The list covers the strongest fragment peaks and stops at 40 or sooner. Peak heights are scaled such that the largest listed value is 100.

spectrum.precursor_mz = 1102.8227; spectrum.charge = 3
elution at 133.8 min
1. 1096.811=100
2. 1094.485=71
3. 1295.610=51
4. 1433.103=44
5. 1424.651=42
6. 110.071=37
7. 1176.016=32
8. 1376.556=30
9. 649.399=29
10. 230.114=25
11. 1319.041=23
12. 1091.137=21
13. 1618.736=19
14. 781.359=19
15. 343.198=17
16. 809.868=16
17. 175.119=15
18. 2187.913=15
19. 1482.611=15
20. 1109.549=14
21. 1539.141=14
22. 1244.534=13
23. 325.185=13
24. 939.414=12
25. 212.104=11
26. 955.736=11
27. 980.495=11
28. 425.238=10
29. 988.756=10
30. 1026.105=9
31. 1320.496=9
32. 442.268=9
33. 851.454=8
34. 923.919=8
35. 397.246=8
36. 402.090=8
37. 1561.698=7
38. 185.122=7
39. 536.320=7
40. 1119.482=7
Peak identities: 175.119 (y1 +R), 536.320 (y4 +FTI), 649.399 (y5 +I), 851.454 (y7 +SD), 980.495 (y8 +E), 1109.549 (y9 +E), 1295.610 (y11 +GE), 1424.651 (y12 +E), 1561.698 (y13 +H), 781.359 (y13++), 1618.736 (y14 +G), 809.868 (y14++), 923.919 (y16++ +EV), 1094.485 (y19++ +PED), 1176.016 (y20++ +Y), 1244.534 (y21++ +H), 1319.041 (y22++ +C(mmts)), 1376.556 (y23++ +D), 1433.103 (y24++ +L), 1482.611 (y25++ +V), 988.756 (y25+++), 230.114 (b2 +QT), 343.198 (b3 +L), 442.268 (b4 +V), 1119.482 (b9), 212.104 (b2-H2O), 325.185 (b3-H2O), 425.238 (b4-NH3), 939.414 (b8-NH3), 1096.811 (precursor-H2O+++), 402.090 (internal-DC(mmts)H), 110.071 (immonium H)
Putative peptide: QTLVLDC(mmts)HYPEDEVGHEGEEESDIFTIR
P(correct): 0.99
Modified residues: methylthio (MMTS) blocking on C7
Chemical formula: C141H212N36O52S2
Calculated mass: 3305.4493 Da
Precursor error: -0.9 ppm
Intensity explained: 89%
Protein match: Complement component 1 Q subcomponent-binding protein, mitochondrial (C1QBP, A0A8V1AMS0)
Residues: 176-203
Residues whose order the peaks leave open: Q1-T2, P10-D12, E13-V14, G18-E19, S22-D23, F25-I27

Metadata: The material is from Gallus gallus. Digestion protease: trypsin. Spectra were acquired on Q Exactive.